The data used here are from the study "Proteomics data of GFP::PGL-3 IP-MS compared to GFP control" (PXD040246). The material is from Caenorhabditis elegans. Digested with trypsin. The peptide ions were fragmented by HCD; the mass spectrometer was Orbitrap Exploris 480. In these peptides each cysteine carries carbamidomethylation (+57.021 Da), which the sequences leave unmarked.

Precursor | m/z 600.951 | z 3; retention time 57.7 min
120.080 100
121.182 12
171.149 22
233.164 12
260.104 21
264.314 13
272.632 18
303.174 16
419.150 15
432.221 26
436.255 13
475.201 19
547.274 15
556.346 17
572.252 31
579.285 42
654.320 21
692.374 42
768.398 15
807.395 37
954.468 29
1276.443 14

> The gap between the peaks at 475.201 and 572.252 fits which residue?
The peaks are 97.051 apart, matching proline (P) with residue mass 97.053.

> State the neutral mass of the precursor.
The neutral mass is 1799.831 Da, from (m/z − 1.00728) × 3.

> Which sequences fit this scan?
* VCQSPFQFDLFEQR [confident]

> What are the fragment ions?
- 120.080: imm(F)
- 260.104: b2
- 303.174: y2
- 432.221: y3
- 475.201: b4
- 572.252: b5
- 579.285: y4
- 692.374: y5
- 807.395: y6
- 954.468: y7

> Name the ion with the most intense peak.
m/z 120.080 represents imm(F), namely the immonium ion of phenylalanine.

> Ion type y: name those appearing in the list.
y2, y3, y4, y5, y6 and y7.

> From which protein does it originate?
NOmpA Homolog (Drosophila nompA: no mechanoreceptor potential A) (noah-1, Q8T3B7), residues 103 to 116.

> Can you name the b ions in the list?
b2, b4 and b5.